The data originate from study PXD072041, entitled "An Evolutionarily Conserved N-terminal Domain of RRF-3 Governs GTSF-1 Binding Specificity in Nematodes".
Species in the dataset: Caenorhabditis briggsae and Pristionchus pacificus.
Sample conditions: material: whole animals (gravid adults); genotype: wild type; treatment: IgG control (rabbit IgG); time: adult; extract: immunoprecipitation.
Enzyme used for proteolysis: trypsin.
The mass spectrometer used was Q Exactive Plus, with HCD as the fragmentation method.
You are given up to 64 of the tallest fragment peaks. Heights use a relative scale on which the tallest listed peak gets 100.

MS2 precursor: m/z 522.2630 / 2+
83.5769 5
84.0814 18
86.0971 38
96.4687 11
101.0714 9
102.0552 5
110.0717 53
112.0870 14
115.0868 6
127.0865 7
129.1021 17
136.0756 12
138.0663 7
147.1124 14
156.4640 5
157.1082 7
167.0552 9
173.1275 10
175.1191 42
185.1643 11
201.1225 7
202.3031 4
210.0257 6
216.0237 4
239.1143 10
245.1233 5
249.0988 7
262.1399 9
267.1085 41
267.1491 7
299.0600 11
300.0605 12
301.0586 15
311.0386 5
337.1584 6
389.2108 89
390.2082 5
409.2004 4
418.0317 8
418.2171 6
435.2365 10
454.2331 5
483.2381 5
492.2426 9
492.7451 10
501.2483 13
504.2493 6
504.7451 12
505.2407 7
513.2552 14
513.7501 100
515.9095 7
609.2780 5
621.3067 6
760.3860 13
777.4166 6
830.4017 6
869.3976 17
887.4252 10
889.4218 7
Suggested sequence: no reliable match
Neutral mass: 1042.511 Da